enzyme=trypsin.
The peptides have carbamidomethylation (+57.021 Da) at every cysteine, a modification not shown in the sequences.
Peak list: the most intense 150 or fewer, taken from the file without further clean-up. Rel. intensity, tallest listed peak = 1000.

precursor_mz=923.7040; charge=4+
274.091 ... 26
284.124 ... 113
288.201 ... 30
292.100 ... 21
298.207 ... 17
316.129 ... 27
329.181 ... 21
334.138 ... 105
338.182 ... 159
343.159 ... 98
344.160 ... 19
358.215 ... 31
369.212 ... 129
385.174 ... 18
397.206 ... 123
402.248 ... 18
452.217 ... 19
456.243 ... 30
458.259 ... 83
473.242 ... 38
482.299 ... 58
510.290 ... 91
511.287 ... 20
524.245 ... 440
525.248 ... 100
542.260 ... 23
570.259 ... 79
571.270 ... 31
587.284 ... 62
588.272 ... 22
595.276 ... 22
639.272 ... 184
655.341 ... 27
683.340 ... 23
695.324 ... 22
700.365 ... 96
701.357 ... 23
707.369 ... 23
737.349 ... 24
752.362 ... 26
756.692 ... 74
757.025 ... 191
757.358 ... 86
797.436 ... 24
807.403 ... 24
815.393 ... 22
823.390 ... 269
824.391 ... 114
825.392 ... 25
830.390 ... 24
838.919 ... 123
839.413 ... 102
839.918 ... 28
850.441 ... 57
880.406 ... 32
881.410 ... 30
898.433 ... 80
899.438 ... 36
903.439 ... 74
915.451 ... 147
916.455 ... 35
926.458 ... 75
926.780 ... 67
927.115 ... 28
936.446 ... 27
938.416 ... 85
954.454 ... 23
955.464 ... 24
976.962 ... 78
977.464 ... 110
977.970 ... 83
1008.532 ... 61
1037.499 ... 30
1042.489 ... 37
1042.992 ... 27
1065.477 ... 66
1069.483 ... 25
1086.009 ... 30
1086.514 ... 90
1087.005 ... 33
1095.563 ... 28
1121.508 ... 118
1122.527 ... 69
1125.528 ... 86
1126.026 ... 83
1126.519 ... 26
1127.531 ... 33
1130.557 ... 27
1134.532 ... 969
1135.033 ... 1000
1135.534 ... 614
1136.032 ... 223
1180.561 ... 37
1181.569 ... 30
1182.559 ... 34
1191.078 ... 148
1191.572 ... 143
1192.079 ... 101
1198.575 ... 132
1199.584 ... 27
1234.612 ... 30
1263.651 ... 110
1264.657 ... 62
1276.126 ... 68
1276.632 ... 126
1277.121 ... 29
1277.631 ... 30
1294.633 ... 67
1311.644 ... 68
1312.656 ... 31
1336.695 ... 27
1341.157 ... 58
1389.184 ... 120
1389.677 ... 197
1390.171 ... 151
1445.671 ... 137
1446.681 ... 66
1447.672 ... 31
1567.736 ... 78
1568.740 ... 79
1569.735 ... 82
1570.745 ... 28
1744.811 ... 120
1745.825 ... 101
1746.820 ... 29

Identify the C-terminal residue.
The residue is arginine (R).

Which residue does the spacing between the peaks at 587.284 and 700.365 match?
They sit 113.081 apart, and that matches leucine or isoleucine (L/I) (residue mass 113.084).

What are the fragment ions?
y2 +YR = 338.18 | y4 +GE = 524.25 | y5 +D = 639.27 | y6 +I = 752.36 | y7 +A = 823.39 | y8 +D = 938.42 | y9 +V = 1037.50 | y11 +EK = 1294.63 | y14^2 +PER = 838.92 | y15^2 +E = 903.44 | y16^2 +F = 976.96 | y17^2 +M = 1042.49 | y17^3 = 695.32 | y18^2 +S = 1086.01 | y19^2 +P = 1134.53 | y19^3 = 756.69 | y20^2 +I = 1191.08 | y22^2 +GI = 1276.13 | y24^2 +PE = 1389.18 | y24^3 = 926.46 | b3 +MLL = 358.22 | b4 +D = 473.24 | b5 +N = 587.28 | b6 +I = 700.37 | b8 +NT = 915.45 | b11 +PEG = 1198.58 | b12 +I = 1311.64 | y11-H2O = 1276.63 | y14-NH3^2 = 830.39 | y19-H2O^2 = 1125.53 | y20-NH3^2 = 1182.56 | b5-NH3 = 570.26 | b6-NH3 = 683.34 | b8-NH3 = 898.43 | b11-H2O = 1180.56 | int. PEG = 284.12 | int. PSM = 316.13 | int. INT = 329.18 | int. LDN = 343.16 | int. TPEG = 385.17 | int. PEGI = 397.21 | int. LLDN = 456.24 | int. PEGII = 510.29 | int. LDN iso1 = 344.16 | y4 iso1 = 525.25 | y19^3 iso1 = 757.03 | y19^3 iso2 = 757.36 | y7 iso1 = 824.39 | y7 iso2 = 825.39 | y14^2 iso1 = 839.41 | y14^2 iso2 = 839.92 | b8-NH3 iso1 = 899.44 | b8 iso1 = 916.46 | y16^2 iso1 = 977.46 | y16^2 iso2 = 977.97 | y17^2 iso1 = 1042.99 | y19-H2O^2 iso1 = 1126.03 | y19-H2O^2 iso2 = 1126.52 | y19^2 iso1 = 1135.03 | y19^2 iso2 = 1135.53 | y19^2 iso3 = 1136.03 | b11-H2O iso1 = 1181.57 | y20^2 iso1 = 1191.57 | y20^2 iso2 = 1192.08 | b11 iso1 = 1199.58 | y11-H2O iso1 = 1277.63 | b12 iso1 = 1312.66 | y24^2 iso1 = 1389.68 | y24^2 iso2 = 1390.17

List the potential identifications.
MLLDNINTPEGIIPSMFEPEREKVDAIDGEYR (0.99)

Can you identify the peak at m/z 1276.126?
Peak m/z 1276.126 -> y22^2: the last 22 residues (GIIPSMFEPEREKVDAIDGEYR), charge 2+.

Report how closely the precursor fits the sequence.
The theoretical value, m/z 923.7050, yields a relative error of -1.1 ppm.